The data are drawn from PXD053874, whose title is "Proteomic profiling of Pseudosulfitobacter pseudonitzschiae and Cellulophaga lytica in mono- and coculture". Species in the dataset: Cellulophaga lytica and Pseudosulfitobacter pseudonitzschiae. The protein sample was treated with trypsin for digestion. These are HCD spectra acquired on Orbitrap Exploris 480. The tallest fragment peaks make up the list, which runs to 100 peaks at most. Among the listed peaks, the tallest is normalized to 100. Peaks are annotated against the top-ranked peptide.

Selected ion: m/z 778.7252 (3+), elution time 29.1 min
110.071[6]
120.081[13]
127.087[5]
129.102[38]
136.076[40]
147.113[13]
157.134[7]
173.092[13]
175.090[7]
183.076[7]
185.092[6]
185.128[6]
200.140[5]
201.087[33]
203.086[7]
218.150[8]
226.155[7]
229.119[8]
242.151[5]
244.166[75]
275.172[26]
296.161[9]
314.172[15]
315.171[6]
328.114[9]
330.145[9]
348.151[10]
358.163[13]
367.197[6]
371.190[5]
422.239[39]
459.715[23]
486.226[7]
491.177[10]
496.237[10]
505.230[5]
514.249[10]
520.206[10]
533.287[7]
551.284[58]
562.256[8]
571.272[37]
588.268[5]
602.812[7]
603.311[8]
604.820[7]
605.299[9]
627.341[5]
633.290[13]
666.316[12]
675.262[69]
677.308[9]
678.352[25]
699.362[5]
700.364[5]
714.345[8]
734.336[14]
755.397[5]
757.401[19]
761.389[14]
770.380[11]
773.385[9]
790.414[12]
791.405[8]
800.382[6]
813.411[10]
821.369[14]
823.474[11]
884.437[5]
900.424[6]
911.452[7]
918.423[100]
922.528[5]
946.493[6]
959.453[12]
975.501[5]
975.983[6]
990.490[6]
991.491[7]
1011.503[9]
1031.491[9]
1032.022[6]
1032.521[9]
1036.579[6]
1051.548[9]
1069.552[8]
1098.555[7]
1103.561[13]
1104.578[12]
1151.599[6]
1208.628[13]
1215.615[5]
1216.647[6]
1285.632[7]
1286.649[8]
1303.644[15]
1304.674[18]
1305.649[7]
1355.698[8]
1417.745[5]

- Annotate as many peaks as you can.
  147.113 [y1+], 244.166 [y2+], 571.272 [y5+], 734.336 [y6+], 821.369 [y7+], 918.423 [y8+], 459.715 [y8++], 1031.491 [y9+], 201.087 [b2+], 314.172 [b3+], 514.249 [b5+], 627.341 [b6+], 755.397 [b7+], 884.437 [b8+], 1069.552 [b10+], 1303.644 [b12+], 757.401 [b14++], 129.102 [y1-H2O+], 226.155 [y2-H2O+], 900.424 [y8-H2O+], 183.076 [b2-H2O+], 296.161 [b3-H2O+], 367.197 [b4-H2O+], 496.237 [b5-H2O+], 1051.548 [b10-H2O+], 1285.632 [b12-H2O+], 700.364 [b13-NH3++], 173.092 [a2+], 328.114 [internal PDD], 371.190 [internal ELQ], 491.177 [internal YPDD], 675.262 [internal PSYPDD], 136.076 [immonium Y]

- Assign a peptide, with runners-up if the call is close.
  EAIAELQEKGYAIPSYPDDPK
Confidence: 99%

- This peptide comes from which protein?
  Isocitrate dehydrogenase [NADP] (Celly_0015, F0RFA8, Cellulophaga lytica), residues 93 to 113.

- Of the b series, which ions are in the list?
  b2, b3, b5, b6, b7, b8, b10, b12 and b14.

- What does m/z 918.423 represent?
  The identity of the m/z 918.423 peak is y8+: the last 8 residues (PSYPDDPK), charge 1+.

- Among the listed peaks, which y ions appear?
  y1, y2, y5, y6, y7, y8 and y9.